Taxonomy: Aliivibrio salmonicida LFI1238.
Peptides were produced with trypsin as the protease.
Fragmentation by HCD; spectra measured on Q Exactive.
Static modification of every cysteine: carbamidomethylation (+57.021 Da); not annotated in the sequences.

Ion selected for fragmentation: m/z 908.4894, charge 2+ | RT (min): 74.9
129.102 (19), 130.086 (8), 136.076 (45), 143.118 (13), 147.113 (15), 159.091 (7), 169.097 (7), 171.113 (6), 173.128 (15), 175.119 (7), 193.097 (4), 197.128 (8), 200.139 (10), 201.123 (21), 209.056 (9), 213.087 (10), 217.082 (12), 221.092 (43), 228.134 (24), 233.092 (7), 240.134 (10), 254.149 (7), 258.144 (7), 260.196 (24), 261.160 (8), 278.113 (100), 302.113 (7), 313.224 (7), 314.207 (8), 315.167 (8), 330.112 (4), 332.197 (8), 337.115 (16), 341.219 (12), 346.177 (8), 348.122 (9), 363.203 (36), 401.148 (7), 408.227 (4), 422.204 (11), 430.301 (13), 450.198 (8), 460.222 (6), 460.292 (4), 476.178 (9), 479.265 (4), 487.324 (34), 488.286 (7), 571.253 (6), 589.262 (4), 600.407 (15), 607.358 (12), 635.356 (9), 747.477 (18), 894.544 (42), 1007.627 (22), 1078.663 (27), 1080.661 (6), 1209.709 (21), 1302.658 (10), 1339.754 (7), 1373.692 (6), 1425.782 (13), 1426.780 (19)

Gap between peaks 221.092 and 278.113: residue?
The gap comes to 57.021. The residue that fits is glycine (G), residue mass 57.021.

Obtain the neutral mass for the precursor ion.
Take the m/z, subtract 1.00728, multiply what remains by 2, and you get 1814.964 Da.

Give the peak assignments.
147.113 (y1) | 260.196 (y2) | 430.301 (y4) | 487.324 (y5) | 600.407 (y6) | 747.477 (y7) | 894.544 (y8) | 1007.627 (y9) | 1078.663 (y10) | 1209.709 (y11) | 1425.782 (y13) | 221.092 (b2) | 278.113 (b3) | 129.102 (y1-18) | 130.086 (y1-17) | 460.222 (b5-18) | 589.262 (b6-18) | 193.097 (a2) | 143.118 (int GL-28) | 171.113 (int GL) | 173.128 (int LS-28) | 201.123 (int LS) | 217.082 (int SE) | 228.134 (int GGL) | 240.134 (int GLS-18) | 258.144 (int GLS) | 261.160 (int IF) | 315.167 (int GGLS) | 330.112 (int SEM-18) | 332.197 (int AIF) | 341.219 (int IGGI) | 348.122 (int SEM) | 408.227 (int IFF) | 479.265 (int AIFF) | 136.076 (immonium Y) | 1426.780 (y13+i)

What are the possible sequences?
YGGLSEMAIFFIGGIIK
Probability: 99%